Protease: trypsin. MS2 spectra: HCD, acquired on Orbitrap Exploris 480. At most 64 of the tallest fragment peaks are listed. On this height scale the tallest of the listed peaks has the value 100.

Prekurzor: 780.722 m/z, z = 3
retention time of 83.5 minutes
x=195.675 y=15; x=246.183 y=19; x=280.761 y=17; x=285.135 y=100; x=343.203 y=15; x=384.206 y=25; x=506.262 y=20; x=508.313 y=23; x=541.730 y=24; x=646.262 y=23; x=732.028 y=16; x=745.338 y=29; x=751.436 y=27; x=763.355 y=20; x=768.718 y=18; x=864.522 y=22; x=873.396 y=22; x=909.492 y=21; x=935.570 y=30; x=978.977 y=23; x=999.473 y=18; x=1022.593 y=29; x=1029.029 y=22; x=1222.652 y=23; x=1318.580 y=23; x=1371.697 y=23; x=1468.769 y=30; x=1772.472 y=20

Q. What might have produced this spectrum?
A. FHVM[+15.9949]DVQGSTEASAIKDYVVK
Conf.: 0.99

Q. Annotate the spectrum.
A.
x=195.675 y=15 ?; x=246.183 y=19 y2+; x=280.761 y=17 ?; x=285.135 y=100 b2+; x=343.203 y=15 ?; x=384.206 y=25 b3+; x=506.262 y=20 KDYV internal; x=508.313 y=23 y4+; x=541.730 y=24 ?; x=646.262 y=23 b5+; x=732.028 y=16 ?; x=745.338 y=29 b6+; x=751.436 y=27 y6+; x=763.355 y=20 ?; x=768.718 y=18 ?; x=864.522 y=22 y7+; x=873.396 y=22 b7+; x=909.492 y=21 ?; x=935.570 y=30 y8+; x=978.977 y=23 y18++; x=999.473 y=18 ?; x=1022.593 y=29 y9+; x=1029.029 y=22 ?; x=1222.652 y=23 y11+; x=1318.580 y=23 b12+; x=1371.697 y=23 ?; x=1468.769 y=30 ?; x=1772.472 y=20 ?

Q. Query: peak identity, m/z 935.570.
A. At m/z 935.570: y8+, corresponding to the last 8 residues (AIKDYVVK), charge 1+.